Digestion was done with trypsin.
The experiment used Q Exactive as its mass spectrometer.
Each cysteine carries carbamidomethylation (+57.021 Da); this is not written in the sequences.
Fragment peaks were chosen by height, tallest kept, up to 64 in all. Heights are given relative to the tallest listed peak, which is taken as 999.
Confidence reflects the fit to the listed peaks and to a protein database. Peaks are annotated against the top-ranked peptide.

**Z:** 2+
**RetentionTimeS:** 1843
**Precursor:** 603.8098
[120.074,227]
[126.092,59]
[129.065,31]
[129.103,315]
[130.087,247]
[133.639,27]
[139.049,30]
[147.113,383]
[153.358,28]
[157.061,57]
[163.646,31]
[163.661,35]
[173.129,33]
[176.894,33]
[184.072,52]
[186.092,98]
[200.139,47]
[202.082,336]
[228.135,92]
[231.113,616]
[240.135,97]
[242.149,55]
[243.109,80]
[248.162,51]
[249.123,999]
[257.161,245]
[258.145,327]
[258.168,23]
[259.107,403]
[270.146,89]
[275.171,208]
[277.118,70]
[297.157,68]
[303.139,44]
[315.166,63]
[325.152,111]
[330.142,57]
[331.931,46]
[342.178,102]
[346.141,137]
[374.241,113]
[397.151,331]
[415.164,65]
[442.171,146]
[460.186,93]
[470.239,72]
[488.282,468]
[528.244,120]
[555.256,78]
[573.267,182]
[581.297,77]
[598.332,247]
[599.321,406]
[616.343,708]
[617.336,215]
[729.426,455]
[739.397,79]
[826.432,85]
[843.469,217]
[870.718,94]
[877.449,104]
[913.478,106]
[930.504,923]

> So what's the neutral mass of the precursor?
Take the m/z, subtract 1.00728, multiply what remains by 2, and you get 1205.605 Da.

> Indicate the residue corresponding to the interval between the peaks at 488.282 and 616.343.
Gap 128.061: glutamine (Q), residue mass 128.059.

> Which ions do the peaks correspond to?
147.113 = y1 +K; 275.171 = y2 +Q; 374.241 = y3 +V; 488.282 = y4 +N; 616.343 = y5 +Q; 729.426 = y6 +I; 843.469 = y7 +N; 930.504 = y8 +S; 277.118 = b2 +EF; 129.103 = y1-H2O; 130.087 = y1-NH3; 257.161 = y2-H2O; 258.145 = y2-NH3; 599.321 = y5-NH3; 913.478 = y8-NH3; 259.107 = b2-H2O; 346.141 = b3-H2O; 460.186 = b4-H2O; 573.267 = b5-H2O; 249.123 = a2; 184.072 = int. SN-H2O; 200.139 = int. NI-CO; 202.082 = int. SN; 228.135 = int. NI; 242.149 = int. IQ; 243.109 = int. QN; 297.157 = int. SNI-H2O; 315.166 = int. SNI; 342.178 = int. QNV; 470.239 = int. NIQN

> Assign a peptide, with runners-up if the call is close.
EFSNIQNVQK, 99%